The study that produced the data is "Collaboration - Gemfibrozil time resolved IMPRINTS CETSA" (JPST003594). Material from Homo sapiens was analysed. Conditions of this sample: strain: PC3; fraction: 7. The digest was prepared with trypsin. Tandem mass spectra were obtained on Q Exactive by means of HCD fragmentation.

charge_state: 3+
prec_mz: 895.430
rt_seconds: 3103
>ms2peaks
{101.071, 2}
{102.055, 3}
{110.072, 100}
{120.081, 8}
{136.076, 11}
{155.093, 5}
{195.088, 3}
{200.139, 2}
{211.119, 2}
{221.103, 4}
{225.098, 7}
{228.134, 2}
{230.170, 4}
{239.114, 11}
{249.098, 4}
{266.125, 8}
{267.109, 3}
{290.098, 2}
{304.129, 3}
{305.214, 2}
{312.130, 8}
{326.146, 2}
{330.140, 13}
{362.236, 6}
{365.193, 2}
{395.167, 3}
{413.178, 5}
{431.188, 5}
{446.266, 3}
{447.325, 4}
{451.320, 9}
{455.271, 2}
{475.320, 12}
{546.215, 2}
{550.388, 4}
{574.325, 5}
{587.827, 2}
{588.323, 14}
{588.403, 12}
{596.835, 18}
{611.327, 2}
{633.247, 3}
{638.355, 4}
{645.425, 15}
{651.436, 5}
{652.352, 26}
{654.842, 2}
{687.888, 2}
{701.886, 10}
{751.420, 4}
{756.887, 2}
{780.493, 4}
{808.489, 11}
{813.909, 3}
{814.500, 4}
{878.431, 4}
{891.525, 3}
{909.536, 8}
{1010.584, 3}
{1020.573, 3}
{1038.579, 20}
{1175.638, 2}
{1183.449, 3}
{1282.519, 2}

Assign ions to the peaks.
101.071  imm Q
102.055  imm E
110.072  imm H
120.081  imm F
136.076  imm Y
200.139  internal QV-CO
211.119  internal TH-CO
221.103  internal TH-H2O
225.098  internal HS
228.134  internal QV
239.114  internal TH
249.098  internal EH-H2O
266.125  internal HQ
267.109  internal EH
290.098  internal SSD
305.214  tag ion
312.130  y3-H2O
326.146  internal THS
330.140  y3
362.236  b1
365.193  internal HQV
395.167  internal EHQ
413.178  y4-H2O
431.188  y4
447.325  a2
475.320  b2
546.215  y5
588.323  b8^2
588.403  b3
633.247  y6
645.425  b4
652.352  b9^2
701.886  b10^2
751.420  b11^2
780.493  a5
808.489  b5
891.525  b6-H2O
909.536  b6
1010.584  a7
1020.573  b7-H2O
1038.579  b7
1175.638  b8
1183.449  y11
1282.519  y12

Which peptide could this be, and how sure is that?
(tmtpro)-GILGYTEHQVVSSDFNSDTHSS (near certain, 99%)

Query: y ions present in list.
y3, y4, y5, y6, y11 and y12.